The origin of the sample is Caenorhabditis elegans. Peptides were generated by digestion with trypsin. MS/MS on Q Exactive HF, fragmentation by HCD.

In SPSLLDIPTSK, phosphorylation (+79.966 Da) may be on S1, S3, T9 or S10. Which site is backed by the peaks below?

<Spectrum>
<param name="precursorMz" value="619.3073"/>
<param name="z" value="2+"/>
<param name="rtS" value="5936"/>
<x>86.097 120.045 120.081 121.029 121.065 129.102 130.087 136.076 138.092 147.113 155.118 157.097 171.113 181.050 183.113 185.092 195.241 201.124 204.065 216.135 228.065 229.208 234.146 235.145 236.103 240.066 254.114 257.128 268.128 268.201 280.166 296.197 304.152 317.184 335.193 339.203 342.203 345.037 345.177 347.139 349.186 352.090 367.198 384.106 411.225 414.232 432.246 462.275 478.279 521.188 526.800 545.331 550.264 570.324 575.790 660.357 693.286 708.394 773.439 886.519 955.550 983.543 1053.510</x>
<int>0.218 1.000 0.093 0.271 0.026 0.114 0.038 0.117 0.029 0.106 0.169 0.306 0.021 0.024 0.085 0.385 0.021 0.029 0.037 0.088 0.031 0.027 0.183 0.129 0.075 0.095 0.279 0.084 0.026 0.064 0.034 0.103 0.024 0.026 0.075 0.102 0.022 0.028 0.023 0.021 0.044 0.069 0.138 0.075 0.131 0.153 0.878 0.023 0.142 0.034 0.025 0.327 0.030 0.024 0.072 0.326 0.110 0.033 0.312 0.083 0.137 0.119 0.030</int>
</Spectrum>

The peptide is SPS(ph)LLDIPTSK, with the modification on S3. The site that agrees with b2 at 185.092 and y10++ at 575.790 is S3 and not S1. The evidence from y4 at 432.246, y5 at 545.331 and y6 at 660.357 fits S3 and not T9. y4 at 432.246, y5 at 545.331 and y6 at 660.357: consistent with S3, not with S10.

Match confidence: 99%
Interpreted peaks:
y4 432.25
b2 185.09
y5 545.33
y6 660.36
y7 773.44
a2 157.10
b3-H3PO4 254.11
Imm-L/I 86.10
y2 234.15
y4-H2O 414.23
y9-H3PO4++ 478.28
b4-H3PO4 367.20
y9-H3PO4 955.55
y1-H2O 129.10
b6 693.29
y1 147.11
y2-H2O 216.14
y8 886.52
y3 335.19
y10++ 575.79
b3 352.09
y1-NH3 130.09
b7-H3PO4 708.39
y3-H2O 317.18
y10-H3PO4++ 526.80
parent-H3PO4++ 570.32
internal-LLD 342.20